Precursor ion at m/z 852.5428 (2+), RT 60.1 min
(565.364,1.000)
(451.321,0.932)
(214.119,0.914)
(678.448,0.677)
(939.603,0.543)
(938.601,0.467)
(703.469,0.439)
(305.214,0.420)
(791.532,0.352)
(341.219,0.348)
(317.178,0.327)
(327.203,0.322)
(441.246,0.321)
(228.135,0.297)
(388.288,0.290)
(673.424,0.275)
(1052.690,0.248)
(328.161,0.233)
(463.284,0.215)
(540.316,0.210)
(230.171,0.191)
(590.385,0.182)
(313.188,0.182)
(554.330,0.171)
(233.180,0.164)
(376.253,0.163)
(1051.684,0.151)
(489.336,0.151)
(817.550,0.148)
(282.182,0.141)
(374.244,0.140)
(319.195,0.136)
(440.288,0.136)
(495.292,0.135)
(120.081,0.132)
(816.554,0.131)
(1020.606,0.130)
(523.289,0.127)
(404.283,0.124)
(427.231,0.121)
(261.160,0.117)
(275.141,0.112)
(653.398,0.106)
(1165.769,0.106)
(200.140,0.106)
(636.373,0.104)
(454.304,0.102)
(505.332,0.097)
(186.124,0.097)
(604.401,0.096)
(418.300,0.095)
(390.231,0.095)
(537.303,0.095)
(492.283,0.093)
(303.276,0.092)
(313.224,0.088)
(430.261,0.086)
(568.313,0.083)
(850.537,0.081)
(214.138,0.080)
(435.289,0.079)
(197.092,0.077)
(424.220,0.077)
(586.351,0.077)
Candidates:
1. VNVNLLIFLLNK[TMTpro], 99%
Calculated monoisotopic mass: 1703.0670 Da
Error: +2.4 ppm
Matched intensity: 62%
Bonds covered: 10 of 11
Precursor neutral mass: 1703.071 Da
Explained peaks:
ion	m/z
Imm-F	120.08
a2	186.12
b2-NH3	197.09
int(NL-CO)	200.14
b2	214.12
int(NL)	228.14
int(IF)	261.16
cleaved tag	305.21
b3	313.19
int(VNL)	327.20
int(NVN)	328.16
int(NLL)	341.22
int(LIF)	374.24
b4	427.23
int(VNLL)	440.29
int(NVNL)	441.25
y1	451.32
int(NLLI)	454.30
b5-NH3	523.29
b5	540.32
y2	565.36
b6-NH3	636.37
b6	653.40
y3	678.45
y4	791.53
y5	938.60
y5 isotope	939.60
y6	1051.68

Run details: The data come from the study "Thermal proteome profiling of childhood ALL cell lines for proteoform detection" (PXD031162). The biological source of the sample is Homo sapiens. The sample: material: cells; health: childhood B cell precursor acute lymphoblastic leukemia; extract: soluble protein after heat treatment; fraction: 56. Protein digestion was performed with trypsin. Instrument = Q Exactive HF; fragmentation = HCD.